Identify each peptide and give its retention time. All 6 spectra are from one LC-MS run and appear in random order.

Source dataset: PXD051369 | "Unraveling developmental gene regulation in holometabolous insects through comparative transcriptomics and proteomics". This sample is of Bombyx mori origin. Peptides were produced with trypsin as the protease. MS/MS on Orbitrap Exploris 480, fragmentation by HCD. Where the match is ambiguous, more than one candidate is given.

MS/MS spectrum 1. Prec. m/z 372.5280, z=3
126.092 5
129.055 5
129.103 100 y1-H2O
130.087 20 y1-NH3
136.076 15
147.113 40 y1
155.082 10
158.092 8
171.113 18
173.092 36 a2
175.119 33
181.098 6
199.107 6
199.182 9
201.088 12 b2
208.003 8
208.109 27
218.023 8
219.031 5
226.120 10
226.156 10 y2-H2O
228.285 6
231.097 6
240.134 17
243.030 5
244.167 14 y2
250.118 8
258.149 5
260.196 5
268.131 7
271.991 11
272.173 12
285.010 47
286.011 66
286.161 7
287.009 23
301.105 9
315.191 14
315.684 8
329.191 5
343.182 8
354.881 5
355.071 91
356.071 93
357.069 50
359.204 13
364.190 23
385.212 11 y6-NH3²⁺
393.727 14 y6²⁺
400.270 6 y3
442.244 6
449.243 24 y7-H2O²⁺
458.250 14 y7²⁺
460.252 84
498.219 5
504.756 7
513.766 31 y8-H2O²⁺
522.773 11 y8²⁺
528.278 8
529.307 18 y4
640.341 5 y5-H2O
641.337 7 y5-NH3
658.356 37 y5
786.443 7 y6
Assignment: AEEKEERPK
Confidence: secure
Recorded at 13.6 min

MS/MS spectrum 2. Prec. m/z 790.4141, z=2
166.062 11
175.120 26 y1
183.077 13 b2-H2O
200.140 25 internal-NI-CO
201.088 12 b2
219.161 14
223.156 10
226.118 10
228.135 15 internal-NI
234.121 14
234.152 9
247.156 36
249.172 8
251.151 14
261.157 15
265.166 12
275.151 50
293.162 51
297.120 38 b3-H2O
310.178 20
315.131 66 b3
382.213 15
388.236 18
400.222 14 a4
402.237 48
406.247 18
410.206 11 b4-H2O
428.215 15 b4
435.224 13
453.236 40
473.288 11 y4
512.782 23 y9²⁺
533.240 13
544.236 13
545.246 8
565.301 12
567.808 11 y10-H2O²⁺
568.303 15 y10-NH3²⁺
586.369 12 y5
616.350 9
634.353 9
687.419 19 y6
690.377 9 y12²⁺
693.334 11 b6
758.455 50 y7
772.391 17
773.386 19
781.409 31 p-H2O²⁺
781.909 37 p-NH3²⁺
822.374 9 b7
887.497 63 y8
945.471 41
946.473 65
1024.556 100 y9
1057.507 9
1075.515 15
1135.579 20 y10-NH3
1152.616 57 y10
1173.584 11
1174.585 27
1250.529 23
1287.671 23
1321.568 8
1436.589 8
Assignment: EANIQHEATLANLR
Confidence: secure
Recorded at 77.5 min

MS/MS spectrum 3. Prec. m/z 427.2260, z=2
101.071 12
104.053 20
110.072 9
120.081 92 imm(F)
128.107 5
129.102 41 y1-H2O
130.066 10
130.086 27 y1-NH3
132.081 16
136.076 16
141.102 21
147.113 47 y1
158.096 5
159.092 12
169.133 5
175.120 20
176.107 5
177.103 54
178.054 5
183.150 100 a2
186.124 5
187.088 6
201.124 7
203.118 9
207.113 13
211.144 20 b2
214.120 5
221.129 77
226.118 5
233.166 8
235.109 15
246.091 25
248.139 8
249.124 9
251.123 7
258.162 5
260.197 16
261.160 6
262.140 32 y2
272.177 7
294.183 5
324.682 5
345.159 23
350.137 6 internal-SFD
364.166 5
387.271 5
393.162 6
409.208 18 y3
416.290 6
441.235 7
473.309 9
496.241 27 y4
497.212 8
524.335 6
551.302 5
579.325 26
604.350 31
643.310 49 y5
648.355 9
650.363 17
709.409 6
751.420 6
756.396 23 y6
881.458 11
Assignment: PIFSFDK
Confidence: secure
Recorded at 74.6 min

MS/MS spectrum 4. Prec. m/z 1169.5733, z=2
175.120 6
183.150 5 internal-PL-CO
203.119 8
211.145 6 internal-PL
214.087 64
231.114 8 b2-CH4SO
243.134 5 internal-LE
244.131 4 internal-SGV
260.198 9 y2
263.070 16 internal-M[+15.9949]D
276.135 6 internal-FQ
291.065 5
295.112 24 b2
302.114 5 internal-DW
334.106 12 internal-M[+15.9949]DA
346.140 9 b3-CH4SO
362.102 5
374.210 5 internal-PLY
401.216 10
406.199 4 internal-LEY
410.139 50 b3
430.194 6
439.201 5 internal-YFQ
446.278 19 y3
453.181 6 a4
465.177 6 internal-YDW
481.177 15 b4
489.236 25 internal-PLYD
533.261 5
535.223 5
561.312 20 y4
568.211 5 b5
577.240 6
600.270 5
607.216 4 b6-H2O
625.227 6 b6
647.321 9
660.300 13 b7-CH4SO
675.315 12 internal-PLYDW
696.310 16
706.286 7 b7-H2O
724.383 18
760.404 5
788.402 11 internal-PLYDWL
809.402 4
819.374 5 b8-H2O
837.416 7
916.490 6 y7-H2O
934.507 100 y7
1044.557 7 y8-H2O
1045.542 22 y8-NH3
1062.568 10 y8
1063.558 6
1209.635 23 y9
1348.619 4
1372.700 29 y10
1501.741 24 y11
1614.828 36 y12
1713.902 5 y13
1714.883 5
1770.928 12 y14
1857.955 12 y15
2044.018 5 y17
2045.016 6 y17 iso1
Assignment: FM[+15.9949]DASGVLEYFQPLYDWLK
Confidence: probable
Recorded at 114.6 min

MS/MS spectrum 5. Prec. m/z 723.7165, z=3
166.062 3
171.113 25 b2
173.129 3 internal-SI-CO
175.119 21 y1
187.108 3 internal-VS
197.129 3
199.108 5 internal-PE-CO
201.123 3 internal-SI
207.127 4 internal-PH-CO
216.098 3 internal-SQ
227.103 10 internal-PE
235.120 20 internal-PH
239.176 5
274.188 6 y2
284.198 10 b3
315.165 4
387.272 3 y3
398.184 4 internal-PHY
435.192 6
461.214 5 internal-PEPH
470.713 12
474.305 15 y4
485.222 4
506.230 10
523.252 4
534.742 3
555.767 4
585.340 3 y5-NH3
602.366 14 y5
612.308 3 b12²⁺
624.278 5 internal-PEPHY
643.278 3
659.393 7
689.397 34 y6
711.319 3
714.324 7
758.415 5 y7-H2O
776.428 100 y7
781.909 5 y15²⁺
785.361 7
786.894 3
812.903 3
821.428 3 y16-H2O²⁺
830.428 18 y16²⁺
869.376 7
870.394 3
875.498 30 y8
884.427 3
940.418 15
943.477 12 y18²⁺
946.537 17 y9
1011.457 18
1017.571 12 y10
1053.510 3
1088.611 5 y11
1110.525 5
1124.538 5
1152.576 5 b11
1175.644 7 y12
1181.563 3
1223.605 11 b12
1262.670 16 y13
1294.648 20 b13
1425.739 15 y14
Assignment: GLLPEPHYSSAAAVSSQSIVR
Confidence: secure
Recorded at 79.8 min

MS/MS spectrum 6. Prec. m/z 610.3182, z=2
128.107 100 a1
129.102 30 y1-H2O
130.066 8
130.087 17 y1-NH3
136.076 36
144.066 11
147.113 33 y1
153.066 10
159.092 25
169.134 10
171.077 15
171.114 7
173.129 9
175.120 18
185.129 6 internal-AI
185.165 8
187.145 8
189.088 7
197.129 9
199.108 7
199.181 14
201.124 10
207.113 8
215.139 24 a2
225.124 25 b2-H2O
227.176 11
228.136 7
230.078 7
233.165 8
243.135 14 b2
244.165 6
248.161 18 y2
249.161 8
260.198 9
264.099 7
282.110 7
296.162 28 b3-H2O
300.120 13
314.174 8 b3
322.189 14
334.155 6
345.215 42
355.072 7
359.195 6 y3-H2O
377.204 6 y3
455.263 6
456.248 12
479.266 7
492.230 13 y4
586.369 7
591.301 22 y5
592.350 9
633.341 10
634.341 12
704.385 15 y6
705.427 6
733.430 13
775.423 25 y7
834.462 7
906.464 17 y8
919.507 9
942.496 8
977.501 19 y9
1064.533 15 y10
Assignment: [+42.0106]-ISAMAIVDETK
Confidence: probable
Recorded at 98.4 min